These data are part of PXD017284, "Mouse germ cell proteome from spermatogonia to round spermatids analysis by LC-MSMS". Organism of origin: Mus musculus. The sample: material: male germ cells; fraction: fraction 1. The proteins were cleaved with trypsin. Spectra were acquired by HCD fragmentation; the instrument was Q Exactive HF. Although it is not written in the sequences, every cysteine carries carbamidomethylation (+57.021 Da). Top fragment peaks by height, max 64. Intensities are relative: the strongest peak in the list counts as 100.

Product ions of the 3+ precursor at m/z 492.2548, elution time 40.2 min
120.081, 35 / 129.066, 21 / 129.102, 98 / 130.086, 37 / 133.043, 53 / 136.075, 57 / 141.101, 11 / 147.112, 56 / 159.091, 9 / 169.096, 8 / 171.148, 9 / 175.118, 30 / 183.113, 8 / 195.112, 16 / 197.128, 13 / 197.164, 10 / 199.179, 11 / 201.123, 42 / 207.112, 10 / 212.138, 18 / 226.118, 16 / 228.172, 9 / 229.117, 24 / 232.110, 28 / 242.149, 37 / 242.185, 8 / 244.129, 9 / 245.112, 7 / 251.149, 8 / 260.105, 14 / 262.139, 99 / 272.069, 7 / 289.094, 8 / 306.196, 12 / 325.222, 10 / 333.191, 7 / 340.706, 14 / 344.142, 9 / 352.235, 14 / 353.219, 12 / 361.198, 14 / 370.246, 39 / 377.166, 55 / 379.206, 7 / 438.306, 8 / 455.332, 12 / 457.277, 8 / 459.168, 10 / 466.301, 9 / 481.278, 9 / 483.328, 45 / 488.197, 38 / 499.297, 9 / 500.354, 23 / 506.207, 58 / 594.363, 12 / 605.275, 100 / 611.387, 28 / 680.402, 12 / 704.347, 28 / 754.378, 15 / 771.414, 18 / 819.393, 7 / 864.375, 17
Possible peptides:
  KLQIQCVVEDDK (0.99)
Elemental formula: C62H107N17O22S
Theoretical neutral mass: 1473.7497 Da
Bond coverage: 10 of 11
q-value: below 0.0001
Precursor neutral mass: 1473.743 Da
Stretches of unproven order: K1-L2
Explained peaks: 129.102 [y1-H2O], 130.086 [y1-NH3], 133.043 [C(cam) immonium], 147.112 [y1], 201.123 [internal-VE-CO], 229.117 [internal-VE], 232.110 [internal-CV-CO], 242.149 [internal-LQ], 242.185 [b2], 244.129 [y2-H2O], 245.112 [y2-NH3], 260.105 [internal-CV], 262.139 [y2], 289.094 [internal-QC], 306.196 [b5^2], 344.142 [internal-VED], 352.235 [b3-H2O], 353.219 [b3-NH3], 370.246 [b3], 377.166 [y3], 455.332 [a4], 459.168 [internal-VEDD], 466.301 [b4-NH3], 483.328 [b4], 488.197 [y4-H2O], 506.207 [y4], 594.363 [b5-NH3], 605.275 [y5], 611.387 [b5], 704.347 [y6], 771.414 [b6], 864.375 [y7]